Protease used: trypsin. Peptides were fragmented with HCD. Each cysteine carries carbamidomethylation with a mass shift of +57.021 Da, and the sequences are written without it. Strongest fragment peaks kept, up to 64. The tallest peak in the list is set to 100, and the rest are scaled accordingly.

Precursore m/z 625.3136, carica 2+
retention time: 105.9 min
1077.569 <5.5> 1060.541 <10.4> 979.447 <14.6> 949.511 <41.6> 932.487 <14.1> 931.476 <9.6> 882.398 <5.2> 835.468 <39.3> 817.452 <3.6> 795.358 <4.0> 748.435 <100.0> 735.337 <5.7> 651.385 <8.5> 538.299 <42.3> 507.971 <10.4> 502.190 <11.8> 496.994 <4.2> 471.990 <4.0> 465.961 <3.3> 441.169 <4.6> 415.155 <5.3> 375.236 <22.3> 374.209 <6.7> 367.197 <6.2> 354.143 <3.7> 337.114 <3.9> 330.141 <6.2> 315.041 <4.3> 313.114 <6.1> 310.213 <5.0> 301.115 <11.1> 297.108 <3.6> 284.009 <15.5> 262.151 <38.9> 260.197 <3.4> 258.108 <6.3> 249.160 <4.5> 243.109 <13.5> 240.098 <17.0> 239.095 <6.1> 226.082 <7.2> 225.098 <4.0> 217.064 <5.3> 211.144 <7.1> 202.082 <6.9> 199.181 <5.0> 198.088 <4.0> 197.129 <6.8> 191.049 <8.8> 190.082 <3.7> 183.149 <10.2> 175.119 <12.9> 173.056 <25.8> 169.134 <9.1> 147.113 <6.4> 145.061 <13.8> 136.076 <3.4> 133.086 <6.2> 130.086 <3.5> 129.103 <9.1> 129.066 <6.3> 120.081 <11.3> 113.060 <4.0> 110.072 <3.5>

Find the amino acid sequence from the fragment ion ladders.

The precursor is at m/z 625.3136, its charge is 2+, and its neutral mass is 1248.613 Da.

We read the y series from the C-terminus, starting from water plus a proton (19.018):
y1 175.119: +156.101 = R
y2 262.151: +87.032 = S
y3 375.236: +113.085 = L/I
y4 538.299: +163.063 = Y
y5 651.385: +113.086 = L/I
y6 748.435: +97.050 = P
y7 835.468: +87.033 = S
y8 949.511: +114.043 = N
y9 1077.569: +128.058 = Q
Going from the last y ion to the whole peptide (MH+): 172.05 = a gap that fits D + G (order open)

Starting from a proton (1.007), the b series reads from the N-terminus:
b? 173.056: +172.049 = a gap that fits D + G (order open)
b? 301.115: +128.059 = Q
b? 415.155: +114.040 = N
b? 502.190: +87.035 = S

These singly charged ions give only part of the sequence: <172.049>QNSPLYLSR. Each L may be isoleucine.

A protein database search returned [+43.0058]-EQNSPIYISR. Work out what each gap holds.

Gap 172.049 -> [+43.0058]-E (172.048)
The peptide's calculated mass is 1248.610 Da.

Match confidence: near certain, 99%
Ion assignments: {"y6": 748.435, "y4": 538.299, "y8": 949.511, "y7": 835.468, "y2": 262.151, "b1": 173.056, "y3": 375.236, "y8-NH3": 932.487, "a1": 145.061, "QN internal": 243.109, "y1": 175.119, "b4": 502.190, "b2": 301.115, "y9-NH3": 1060.541, "PI-CO internal": 183.149, "y5": 651.385, "PI internal": 211.144, "NS internal": 202.082, "PIY internal": 374.209, "QNS internal": 330.141, "y9": 1077.569, "b3": 415.155, "y7-H2O": 817.452, "Imm-Y": 136.076}